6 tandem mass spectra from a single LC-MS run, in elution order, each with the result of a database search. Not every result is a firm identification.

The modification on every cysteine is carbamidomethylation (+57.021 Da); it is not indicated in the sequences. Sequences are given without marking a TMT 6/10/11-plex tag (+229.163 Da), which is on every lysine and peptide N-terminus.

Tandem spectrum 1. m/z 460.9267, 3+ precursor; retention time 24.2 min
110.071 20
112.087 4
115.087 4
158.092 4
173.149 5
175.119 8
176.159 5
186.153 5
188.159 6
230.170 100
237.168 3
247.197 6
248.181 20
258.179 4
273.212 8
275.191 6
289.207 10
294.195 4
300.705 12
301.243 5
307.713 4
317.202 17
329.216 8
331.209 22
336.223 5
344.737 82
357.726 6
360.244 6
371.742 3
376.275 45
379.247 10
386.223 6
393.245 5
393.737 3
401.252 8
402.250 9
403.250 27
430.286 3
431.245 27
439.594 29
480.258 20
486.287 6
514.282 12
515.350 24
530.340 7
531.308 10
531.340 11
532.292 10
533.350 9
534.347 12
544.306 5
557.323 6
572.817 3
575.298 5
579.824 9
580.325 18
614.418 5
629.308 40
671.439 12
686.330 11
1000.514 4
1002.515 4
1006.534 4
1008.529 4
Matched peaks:
376.275,y1 +K
344.737,y4 2+ +GVR
402.250,y5 2+ +N[Deamidated]
317.202,b1 +S
431.245,b2 +N
515.350,y2-NH3
258.179,y2-NH3 2+
614.418,y3-NH3
307.713,y3-NH3 2+
671.439,y4-NH3
336.223,y4-NH3 2+
393.737,y5-NH3 2+
514.282,b3-CH4SO
629.308,b4-CH4SO
686.330,b5-CH4SO
289.207,a1
403.250,a2
439.594,precursor-CH4SO 3+
112.087,immonium R-NH3
230.170,cleaved tag
Peptide: SNM[Oxidation]N[Deamidated]GVRK
Estimated confidence: confident, 99%
From protein: Protein O-GlcNAcase (Oga, Q9EQQ9); Protein positions: 334-341; Measured neutral mass: 1379.758 Da; Order not shown by the fragments: G5-R7

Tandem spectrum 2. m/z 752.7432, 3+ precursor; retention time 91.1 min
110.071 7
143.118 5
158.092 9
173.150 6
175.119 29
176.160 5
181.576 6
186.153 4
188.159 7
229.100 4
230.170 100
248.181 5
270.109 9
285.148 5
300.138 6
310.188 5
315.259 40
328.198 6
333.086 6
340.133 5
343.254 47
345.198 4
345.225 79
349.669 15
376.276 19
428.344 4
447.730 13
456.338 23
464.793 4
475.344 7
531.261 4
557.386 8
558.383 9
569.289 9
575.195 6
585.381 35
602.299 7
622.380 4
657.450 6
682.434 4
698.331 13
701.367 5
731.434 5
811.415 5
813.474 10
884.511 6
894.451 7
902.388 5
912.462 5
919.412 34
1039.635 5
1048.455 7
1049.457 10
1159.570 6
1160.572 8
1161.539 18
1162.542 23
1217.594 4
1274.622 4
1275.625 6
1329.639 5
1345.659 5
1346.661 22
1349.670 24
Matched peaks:
376.276,y1 +K
475.344,y2 +V
622.380,y3 +M[Oxidation]
569.289,b3 +SHD
285.148,b3 2+
698.331,b4 +E
349.669,b4 2+
811.415,b5 +I
912.462,b6 +T
558.383,y3-CH4SO
657.450,y4-CH4SO
1039.635,y8-CH4SO
894.451,b6-H2O
447.730,b6-H2O 2+
110.071,immonium H
230.170,cleaved tag
Peptide: SHDEITIQPGDIVM[Oxidation]VK
Estimated confidence: possible, 50%
Measured neutral mass: 2255.208 Da

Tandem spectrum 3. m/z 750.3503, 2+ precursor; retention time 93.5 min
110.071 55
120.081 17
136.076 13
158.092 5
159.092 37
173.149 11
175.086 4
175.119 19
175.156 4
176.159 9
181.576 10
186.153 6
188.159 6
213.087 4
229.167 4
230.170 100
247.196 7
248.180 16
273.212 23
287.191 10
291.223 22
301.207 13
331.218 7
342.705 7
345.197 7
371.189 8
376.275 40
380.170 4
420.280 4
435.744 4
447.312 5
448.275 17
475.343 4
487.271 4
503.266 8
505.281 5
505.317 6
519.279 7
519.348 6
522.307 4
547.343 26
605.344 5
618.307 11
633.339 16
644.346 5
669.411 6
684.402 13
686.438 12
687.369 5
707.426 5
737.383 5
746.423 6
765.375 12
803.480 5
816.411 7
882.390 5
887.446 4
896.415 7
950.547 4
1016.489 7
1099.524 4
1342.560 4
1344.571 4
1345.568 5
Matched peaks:
175.119,y1 +R
882.390,y6
287.191,b1 +G
618.307,b3 +W[Oxidation]E
765.375,b4 +F
896.415,b5 +M
158.092,y1-NH3
737.383,a4
120.081,immonium F
159.092,immonium W
230.170,cleaved tag
Peptide: GW[Oxidation]EFMWNER
Estimated confidence: possible, 60%
Measured neutral mass: 1498.686 Da

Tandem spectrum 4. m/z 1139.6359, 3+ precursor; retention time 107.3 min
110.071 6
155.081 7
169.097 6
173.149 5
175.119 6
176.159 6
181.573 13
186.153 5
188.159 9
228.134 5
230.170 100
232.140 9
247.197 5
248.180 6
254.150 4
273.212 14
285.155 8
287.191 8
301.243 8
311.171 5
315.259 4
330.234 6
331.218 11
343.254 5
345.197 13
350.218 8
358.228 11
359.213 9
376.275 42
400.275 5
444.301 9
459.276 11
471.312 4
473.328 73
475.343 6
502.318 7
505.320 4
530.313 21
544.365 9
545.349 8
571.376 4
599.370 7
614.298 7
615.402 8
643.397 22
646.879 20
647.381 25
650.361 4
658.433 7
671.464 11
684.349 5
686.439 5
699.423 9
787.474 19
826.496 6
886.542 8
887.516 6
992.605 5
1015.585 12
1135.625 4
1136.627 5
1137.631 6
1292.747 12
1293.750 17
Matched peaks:
376.275,y1 +K
473.328,y2 +P
544.365,y3 +A
615.402,y4 +A
686.439,y5 +A
287.191,b1 +G
358.228,b2 +A
459.276,b3 +T
530.313,b4 +A
643.397,b5 +L
505.320,b8 2+ +PLR
1292.747,b11 +APD
646.879,b11 2+
992.605,b8-NH3
330.234,a2
502.318,a4
228.134,internal GVA
254.150,internal PGV
285.155,internal GVAG
311.171,internal PGVG
650.361,internal PLRAPD
230.170,cleaved tag
647.381,b11 2+ iso1
1293.750,b11 iso1
Peptide: GATALPLRAPDPAITESDSPGVGVAGVAAAPK at M+2
Estimated confidence: probable, 90%
From protein: Tyrosine-protein kinase ABL2 (Abl2, Q4JIM5); Protein positions: 858-889; Measured neutral mass: 3415.886 Da (M+2 peak); Order not shown by the fragments: P6-R8, A9-D11, P12-V27

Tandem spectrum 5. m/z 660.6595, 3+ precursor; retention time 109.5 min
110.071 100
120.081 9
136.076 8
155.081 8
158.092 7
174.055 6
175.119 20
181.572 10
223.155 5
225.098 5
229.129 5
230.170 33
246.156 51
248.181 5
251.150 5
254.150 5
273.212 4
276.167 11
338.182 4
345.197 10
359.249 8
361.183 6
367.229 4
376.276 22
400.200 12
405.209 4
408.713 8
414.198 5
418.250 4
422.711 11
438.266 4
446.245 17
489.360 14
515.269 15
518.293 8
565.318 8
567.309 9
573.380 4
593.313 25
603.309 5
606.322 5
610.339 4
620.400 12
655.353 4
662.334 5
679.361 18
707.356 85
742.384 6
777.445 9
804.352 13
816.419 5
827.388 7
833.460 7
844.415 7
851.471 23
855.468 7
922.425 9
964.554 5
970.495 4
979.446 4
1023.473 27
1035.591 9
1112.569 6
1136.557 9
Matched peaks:
175.119,y1 +R
246.156,y2 +A
361.183,y3 +D
603.309,y5 +LE
922.425,y7 +TW[Dioxidation]
1023.473,y8 +T
1136.557,y9 +L
345.197,b1 +D
446.245,b2 +T
593.313,b3 +F
707.356,b4 +N
844.415,b5 +H
422.711,b5 2+
158.092,y1-NH3
229.129,y2-NH3
804.352,y6-NH3
827.388,b5-NH3
414.198,b5-NH3 2+
418.250,a2
565.318,a3
679.361,a4
816.419,a5
223.155,internal HL-CO
251.150,internal HL
110.071,immonium H
120.081,immonium F
230.170,cleaved tag
Peptide: DTFNHLTTW[Dioxidation]LEDAR
Estimated confidence: probable, 90%
From protein: Ras-related protein Rab-2A (Rab2a, P53994); Protein positions: 92-105; Measured neutral mass: 1978.957 Da; Order not shown by the fragments: T8-W9, L10-E11

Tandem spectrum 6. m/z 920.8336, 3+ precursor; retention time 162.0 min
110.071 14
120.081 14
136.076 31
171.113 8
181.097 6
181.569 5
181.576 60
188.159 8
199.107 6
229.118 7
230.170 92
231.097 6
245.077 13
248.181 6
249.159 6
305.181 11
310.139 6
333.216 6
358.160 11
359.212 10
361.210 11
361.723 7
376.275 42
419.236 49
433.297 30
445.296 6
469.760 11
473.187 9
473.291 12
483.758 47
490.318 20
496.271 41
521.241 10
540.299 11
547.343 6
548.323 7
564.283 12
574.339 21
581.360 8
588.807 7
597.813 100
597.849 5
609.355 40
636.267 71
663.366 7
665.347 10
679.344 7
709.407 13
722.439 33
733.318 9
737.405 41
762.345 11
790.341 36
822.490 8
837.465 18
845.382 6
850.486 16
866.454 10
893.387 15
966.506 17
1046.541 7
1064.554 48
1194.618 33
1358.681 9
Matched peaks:
376.275,y1 +K
490.318,y2 +N
866.454,y5 +EGW[Trp->Kynurenin]
1064.554,y7 +PT
359.212,b1 +E
496.271,b2 +H
609.355,b3 +L
305.181,b3 2+
722.439,b4 +I
361.723,b4 2+
837.465,b5 +D
419.236,b5 2+
966.506,b6 +E
483.758,b6 2+
540.299,b7 2+ +L
1194.618,b8 +D
597.813,b8 2+
679.344,b9 2+ +Y
473.291,y2-NH3
663.366,y3-NH3
1046.541,y7-H2O
588.807,b8-H2O 2+
581.360,a3
171.113,internal PT-CO
181.097,internal PT-H2O
199.107,internal PT
229.118,internal ID
231.097,internal TE
245.077,internal DE
358.160,internal IDE
473.187,internal DELD
110.071,immonium H
136.076,immonium Y
230.170,cleaved tag
Peptide: EHLIDELDYILLPTEGW[Trp->Kynurenin]NK
Estimated confidence: probable, 90%
From protein: Ubiquitin carboxyl-terminal hydrolase 15 (Usp15, Q8R5H1); Protein positions: 81-99; Measured neutral mass: 2759.479 Da; Order not shown by the fragments: P13-T14, E15-W17

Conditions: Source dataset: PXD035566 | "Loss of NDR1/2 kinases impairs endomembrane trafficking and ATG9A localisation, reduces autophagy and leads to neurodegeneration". The sample is from Mus musculus. The study asks how loss of the kinases NDR1 and NDR2 in neurons affects brain proteostasis, endocytosis and autophagy. Hippocampi from five neuron-specific Ndr1/2 double knockout mice and five control littermates at postnatal day 20 were TMT 10-plex labelled and analysed for total proteome and phosphoproteome. Only two runs are deposited: one high-pH fraction of the total proteome acquired with two fragmentation methods. The sample: strain: C57BL/6J background; material: hippocampus; time: postnatal day 20; extract: total proteome (phospho-enrichment flow-through), high-pH reversed-phase fraction; tmt mix: 5 control and 5 Ndr1/2 double knockout hippocampi; fraction: high-pH fraction 4. enzyme=trypsin. The measurements used Orbitrap Eclipse as the mass spectrometer and HCD for fragmentation.